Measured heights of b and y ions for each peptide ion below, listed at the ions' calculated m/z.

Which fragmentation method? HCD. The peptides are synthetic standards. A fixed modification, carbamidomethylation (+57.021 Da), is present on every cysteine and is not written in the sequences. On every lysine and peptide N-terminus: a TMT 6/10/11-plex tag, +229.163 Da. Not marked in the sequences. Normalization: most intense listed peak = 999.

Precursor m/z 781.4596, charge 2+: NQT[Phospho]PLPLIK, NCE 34
344.21 270 b1
376.28 699 y1
472.27 250 b2
489.36 200 y2
602.44 30 y3
653.29 30 b3
699.50 849 y4
812.58 60 y5
863.42 100 b5
909.63 999 y6
1186.64 30 b8

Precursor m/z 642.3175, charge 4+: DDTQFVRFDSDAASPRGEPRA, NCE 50
229.13 200 y6³⁺
246.16 40 y2
343.21 999 y3
345.20 240 b1
391.72 20 y7²⁺
460.22 629 b2
470.75 160 y9²⁺
506.27 110 y10²⁺
529.27 150 y5
546.29 90 b7²⁺
561.27 290 b3
607.30 60 y12²⁺
664.81 20 y13²⁺
669.33 180 y18³⁺
677.34 230 b9²⁺
689.33 480 b4
720.85 30 b10²⁺
738.35 40 y14²⁺
778.36 450 b11²⁺
813.88 40 b12²⁺
836.40 220 b5
935.47 70 b6

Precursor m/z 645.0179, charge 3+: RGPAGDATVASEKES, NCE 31
392.22 999 b6²⁺
427.74 100 b7²⁺
478.26 400 b8²⁺
527.80 599 b9²⁺
563.31 599 b10²⁺
592.35 200 y3
606.83 200 b11²⁺
671.35 100 b12²⁺
721.39 100 y4
808.42 300 y5
879.46 300 y6
1150.62 100 y9

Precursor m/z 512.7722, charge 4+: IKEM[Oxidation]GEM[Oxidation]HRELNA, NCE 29
204.10 136 y2
350.76 30 b2²⁺
370.20 61 y6²⁺
415.28 106 b3²⁺
443.71 151 y7²⁺
488.80 91 b4²⁺
517.31 182 b5²⁺
534.95 76 b9³⁺
577.97 272 b10³⁺
581.83 454 b6²⁺
602.33 106 y5
615.66 636 b11³⁺
653.68 999 b12³⁺
655.35 76 b7²⁺
739.38 136 y6
886.42 30 y7

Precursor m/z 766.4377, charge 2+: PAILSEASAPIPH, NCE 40
156.08 949 y1
253.13 999 y2
327.22 10 b1
398.26 380 b2
463.27 20 y4
511.34 549 b3
624.43 420 b4
711.46 230 b5
840.50 320 b6
911.54 250 b7
998.57 290 b8
1069.61 120 b9
1166.66 20 b10

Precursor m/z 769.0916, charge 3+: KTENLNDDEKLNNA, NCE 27
204.10 67 y2
318.14 50 y3
409.26 350 b3²⁺
466.28 333 b4²⁺
522.83 250 b5²⁺
579.85 366 b6²⁺
637.36 999 b7²⁺
694.87 866 b8²⁺
759.40 416 b9²⁺
788.48 266 y5
917.53 316 y6
931.56 100 b4
938.02 250 b10²⁺
994.57 166 b11²⁺
1032.55 283 y7
1051.59 83 b12²⁺
1147.58 117 y8
1261.62 133 y9

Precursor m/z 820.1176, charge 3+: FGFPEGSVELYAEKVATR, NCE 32
175.12 420 y1
276.17 100 y2
347.20 140 y3
377.24 430 b1
402.27 420 y5²⁺
434.26 280 b2
446.27 140 y4
466.79 60 y6²⁺
502.31 110 y7²⁺
581.33 969 b3
583.84 170 y8²⁺
640.38 619 y9²⁺
704.90 160 y10²⁺
754.44 110 y11²⁺
797.95 90 y12²⁺
803.53 140 y5
807.42 270 b5
826.46 430 y13²⁺
864.45 110 b6
932.57 120 y6
939.51 999 y15²⁺
951.48 210 b7
1003.61 210 y7
1007.04 110 b14²⁺
1013.05 80 y16²⁺
1041.56 220 y17²⁺
1050.55 100 b8
1056.57 110 b15²⁺
1092.09 130 b16²⁺
1142.62 210 b17²⁺
1166.67 200 y8
1179.59 260 b9
1279.76 60 y9
1292.67 60 b10
1408.80 80 y10

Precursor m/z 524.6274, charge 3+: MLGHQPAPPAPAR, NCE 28
175.12 20 y1
256.15 20 y5²⁺
304.68 519 y6²⁺
334.69 160 b4²⁺
343.21 310 y3
388.72 120 y8²⁺
398.72 999 b5²⁺
414.25 10 y4
447.25 90 b6²⁺
482.77 400 b7²⁺
511.30 130 y5
531.32 90 b3
608.35 609 y6
615.34 10 b10²⁺
668.38 310 b4
679.39 60 y7
776.44 639 y8
796.43 190 b5
964.52 40 b7